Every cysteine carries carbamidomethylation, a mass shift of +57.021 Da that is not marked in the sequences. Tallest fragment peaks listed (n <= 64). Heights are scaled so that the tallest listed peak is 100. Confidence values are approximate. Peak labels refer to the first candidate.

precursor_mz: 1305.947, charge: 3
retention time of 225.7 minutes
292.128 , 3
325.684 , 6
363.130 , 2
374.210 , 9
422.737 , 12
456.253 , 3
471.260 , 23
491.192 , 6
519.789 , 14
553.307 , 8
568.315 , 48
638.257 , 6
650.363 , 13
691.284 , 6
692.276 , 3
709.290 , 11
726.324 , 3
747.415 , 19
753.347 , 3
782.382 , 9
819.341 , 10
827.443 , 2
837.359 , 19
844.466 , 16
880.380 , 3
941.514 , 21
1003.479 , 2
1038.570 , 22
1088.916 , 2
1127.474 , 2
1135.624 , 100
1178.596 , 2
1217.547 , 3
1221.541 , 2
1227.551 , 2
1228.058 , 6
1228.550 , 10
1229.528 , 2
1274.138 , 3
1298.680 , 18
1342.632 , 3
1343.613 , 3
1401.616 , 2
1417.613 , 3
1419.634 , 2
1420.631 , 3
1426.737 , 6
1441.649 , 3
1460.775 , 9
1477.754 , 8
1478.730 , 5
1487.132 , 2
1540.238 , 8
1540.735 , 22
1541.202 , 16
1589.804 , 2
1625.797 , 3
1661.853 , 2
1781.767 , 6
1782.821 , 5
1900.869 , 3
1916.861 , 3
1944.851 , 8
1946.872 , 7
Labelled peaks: 292.13 (internal-YQ), 325.68 (y(6) 2+), 363.13 (b(3)), 374.21 (y(7) 2+), 422.74 (y(8) 2+), 456.25 (y(4)), 471.26 (y(9) 2+), 491.19 (b(4)), 519.79 (y(10) 2+), 553.31 (y(5)), 568.32 (y(11) 2+), 638.26 (b(5)), 650.36 (y(6)), 691.28 (b(6)-H2O), 692.28 (b(6)-NH3), 709.29 (b(6)), 747.42 (y(7)), 819.34 (b(7)-H2O), 827.44 (y(8)-NH3), 837.36 (b(7)), 844.47 (y(8)), 941.51 (y(9)), 1038.57 (y(10)), 1135.62 (y(11)), 1298.68 (y(12)), 1426.74 (y(13)), 1441.65 (b(14)-CH4SO), 1540.24 (y(29) 2+), 1540.74 (y(29) 2+ isotope), 1589.80 (y(14))
Best match: M[Oxidation]SQQFAQPPGATNMIGYMGQTAYQYPPPPPPPPPSR
ID confidence: 90%
Also possible: none in contention
Chemical formula: C176H259N45O51S3 | Calculated mass: 3914.8219 Da | Share of listed intensity explained: 75% | Protein match: Probable ATP-dependent RNA helicase DDX17 (DDX17, Q92841) | Protein's organism: Homo sapiens

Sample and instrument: Organism(s): Homo sapiens. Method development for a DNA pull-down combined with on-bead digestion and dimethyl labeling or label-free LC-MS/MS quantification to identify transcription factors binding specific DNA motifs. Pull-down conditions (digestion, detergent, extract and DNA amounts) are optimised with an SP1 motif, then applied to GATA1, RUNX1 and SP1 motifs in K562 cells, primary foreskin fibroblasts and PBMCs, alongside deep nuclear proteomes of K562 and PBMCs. Sample details: strain: K562; treatment: none (nuclear proteome); extract: nuclear extract, FASP digest; method: label-free, SAX fractionation; fraction: SAX pH 8. Peptide fragmentation: HCD.